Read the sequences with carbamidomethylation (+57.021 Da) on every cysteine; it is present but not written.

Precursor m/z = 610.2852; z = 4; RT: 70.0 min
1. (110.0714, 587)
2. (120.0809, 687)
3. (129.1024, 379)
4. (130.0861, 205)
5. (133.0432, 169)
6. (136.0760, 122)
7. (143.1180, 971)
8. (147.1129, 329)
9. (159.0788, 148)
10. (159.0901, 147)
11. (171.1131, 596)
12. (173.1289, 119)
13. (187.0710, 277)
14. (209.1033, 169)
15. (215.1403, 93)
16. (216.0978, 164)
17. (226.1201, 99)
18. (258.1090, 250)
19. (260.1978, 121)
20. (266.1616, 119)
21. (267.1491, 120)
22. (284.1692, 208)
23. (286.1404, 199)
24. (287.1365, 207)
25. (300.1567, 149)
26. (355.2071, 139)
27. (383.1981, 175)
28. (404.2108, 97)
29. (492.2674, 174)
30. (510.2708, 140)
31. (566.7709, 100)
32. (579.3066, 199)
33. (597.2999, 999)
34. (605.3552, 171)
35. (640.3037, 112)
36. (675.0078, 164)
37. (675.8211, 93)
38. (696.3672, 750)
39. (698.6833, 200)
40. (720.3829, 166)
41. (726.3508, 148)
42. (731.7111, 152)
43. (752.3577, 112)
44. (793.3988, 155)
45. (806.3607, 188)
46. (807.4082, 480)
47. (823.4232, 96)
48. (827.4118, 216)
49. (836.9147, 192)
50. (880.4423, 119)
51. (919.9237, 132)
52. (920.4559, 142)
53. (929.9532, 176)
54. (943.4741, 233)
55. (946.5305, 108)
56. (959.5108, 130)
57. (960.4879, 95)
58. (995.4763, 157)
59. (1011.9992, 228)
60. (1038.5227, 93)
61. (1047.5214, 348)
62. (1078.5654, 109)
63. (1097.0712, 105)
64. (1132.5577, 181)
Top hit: RPEVDVMCTAFHDNEETFLK (prob. 99%)
PTMs: only the fixed ones | Elemental formula: C105H160N28O35S2 | Mass error: +3.1 ppm | Cleavages seen: 11 of 19 | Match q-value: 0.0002 | Source protein: Albumin (ALB, P02768) | Location: 141-160 | Species: Homo sapiens | Specificity: one end was not made by the enzyme | Order not fixed by the main ion series: R1-D5, N14-F18
Fragment assignments:
| m/z | ion |
|---|---|
| 110.07 | H immonium |
| 120.08 | F immonium |
| 129.10 | y1-H2O |
| 130.09 | y1-NH3 |
| 133.04 | C(cam) immonium |
| 147.11 | y1 |
| 260.20 | y2 |
| 355.21 | a3 |
| 566.77 | y9(2+) |
| 597.30 | b5 |
| 640.30 | y10(2+) |
| 675.82 | y11(2+) |
| 696.37 | b6 |
| 726.35 | y12(2+) |
| 806.36 | y13(2+) |
| 827.41 | b7 |
| 880.44 | y7 |
| 995.48 | y8 |

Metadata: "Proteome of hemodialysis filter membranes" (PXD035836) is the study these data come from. The origin of the sample is Homo sapiens. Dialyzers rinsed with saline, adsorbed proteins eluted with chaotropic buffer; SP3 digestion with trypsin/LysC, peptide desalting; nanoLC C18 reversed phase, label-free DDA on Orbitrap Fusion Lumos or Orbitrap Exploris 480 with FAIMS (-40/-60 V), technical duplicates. Recorded for this sample: material: hemodialysis membrane eluate; clinical group: end stage renal disease; treatment: hemodialysis; extract: chaotropic buffer elution; time: day 5; method: Orbitrap Exploris 480 with FAIMS. Proteins were subjected to digestion with trypsin. Fragmentation: HCD.